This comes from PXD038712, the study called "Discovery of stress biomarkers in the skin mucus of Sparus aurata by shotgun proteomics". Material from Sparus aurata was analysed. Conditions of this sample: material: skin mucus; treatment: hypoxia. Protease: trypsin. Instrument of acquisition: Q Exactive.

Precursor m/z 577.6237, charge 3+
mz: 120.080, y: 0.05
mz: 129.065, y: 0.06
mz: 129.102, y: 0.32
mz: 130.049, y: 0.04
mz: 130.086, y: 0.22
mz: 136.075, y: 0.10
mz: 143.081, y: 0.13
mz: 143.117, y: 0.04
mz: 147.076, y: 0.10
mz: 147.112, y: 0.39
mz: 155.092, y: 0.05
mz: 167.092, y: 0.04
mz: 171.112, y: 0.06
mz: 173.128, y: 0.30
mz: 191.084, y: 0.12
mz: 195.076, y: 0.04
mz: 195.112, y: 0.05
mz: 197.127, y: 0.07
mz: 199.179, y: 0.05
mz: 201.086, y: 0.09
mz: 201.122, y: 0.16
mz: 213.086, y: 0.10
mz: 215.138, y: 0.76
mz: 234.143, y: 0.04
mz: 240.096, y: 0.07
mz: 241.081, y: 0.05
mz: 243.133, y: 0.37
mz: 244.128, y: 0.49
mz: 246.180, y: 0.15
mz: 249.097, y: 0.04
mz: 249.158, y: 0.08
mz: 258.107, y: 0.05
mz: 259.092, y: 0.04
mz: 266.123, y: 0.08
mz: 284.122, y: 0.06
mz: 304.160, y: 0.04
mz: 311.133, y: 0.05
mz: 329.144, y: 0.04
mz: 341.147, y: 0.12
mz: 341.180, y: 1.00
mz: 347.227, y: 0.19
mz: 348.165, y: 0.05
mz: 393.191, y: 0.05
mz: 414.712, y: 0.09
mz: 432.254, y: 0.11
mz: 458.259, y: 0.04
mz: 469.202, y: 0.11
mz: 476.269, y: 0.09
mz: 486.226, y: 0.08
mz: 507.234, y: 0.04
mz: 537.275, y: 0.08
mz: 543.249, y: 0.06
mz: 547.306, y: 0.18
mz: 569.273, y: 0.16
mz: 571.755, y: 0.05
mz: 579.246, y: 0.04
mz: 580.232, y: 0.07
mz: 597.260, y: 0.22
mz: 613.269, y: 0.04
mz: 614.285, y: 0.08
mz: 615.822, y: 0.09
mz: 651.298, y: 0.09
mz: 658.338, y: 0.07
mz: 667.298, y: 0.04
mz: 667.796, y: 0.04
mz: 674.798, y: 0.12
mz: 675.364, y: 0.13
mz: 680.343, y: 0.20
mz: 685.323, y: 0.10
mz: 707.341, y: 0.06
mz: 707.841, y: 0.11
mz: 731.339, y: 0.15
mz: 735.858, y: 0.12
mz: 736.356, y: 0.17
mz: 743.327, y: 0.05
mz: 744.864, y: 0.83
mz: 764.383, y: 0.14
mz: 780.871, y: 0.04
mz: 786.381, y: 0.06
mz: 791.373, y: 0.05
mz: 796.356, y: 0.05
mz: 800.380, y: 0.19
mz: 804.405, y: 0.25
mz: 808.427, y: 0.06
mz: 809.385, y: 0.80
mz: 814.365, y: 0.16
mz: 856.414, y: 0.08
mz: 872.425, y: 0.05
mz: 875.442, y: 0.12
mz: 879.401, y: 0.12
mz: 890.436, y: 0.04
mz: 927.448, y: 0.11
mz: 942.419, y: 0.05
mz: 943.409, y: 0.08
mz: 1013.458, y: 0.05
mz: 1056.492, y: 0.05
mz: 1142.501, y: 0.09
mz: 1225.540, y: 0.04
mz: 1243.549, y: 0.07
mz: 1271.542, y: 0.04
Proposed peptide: LEEERQAAEQAETVK
Probability: 0.99
Lower-ranked matches: none in contention
PTMs: none; Monoisotopic mass: 1729.8483 Da; Mass error: +0.6 ppm; Bond coverage: 13 of 14; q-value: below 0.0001; Source protein: Probable ATP-dependent RNA helicase DDX46 (DDX46, A0A671Y5G7); Residues: 947-961; Organism: Sparus aurata; Stretches of unproven order: R5-Q6
Labelled peaks:
- y1-H2O, 129.102
- y1-NH3, 130.086
- internal-AA, 143.081
- y1, 147.112
- internal-TV-CO, 173.128
- internal-AE, 201.086
- internal-TV, 201.122
- a2, 215.138
- internal-EQ-H2O, 240.096
- internal-EE-H2O, 241.081
- b2, 243.133
- y2, 246.180
- internal-EQ, 258.107
- internal-EE, 259.092
- internal-AEQ-H2O, 311.133
- internal-AEQ, 329.144
- y3, 347.227
- b6^2, 393.191
- y4-H2O, 458.259
- y4, 476.269
- internal-EERQ, 543.249
- y5, 547.306
- y11^2, 615.822
- y6-NH3, 658.338
- y6, 675.364
- y12^2, 680.343
- y13-H2O^2, 735.858
- y13-NH3^2, 736.356
- y13^2, 744.864
- y14-H2O^2, 800.380
- y7, 804.405
- y14^2, 809.385
- b7, 856.414
- y8, 875.442
- b8, 927.448
- b9, 1056.492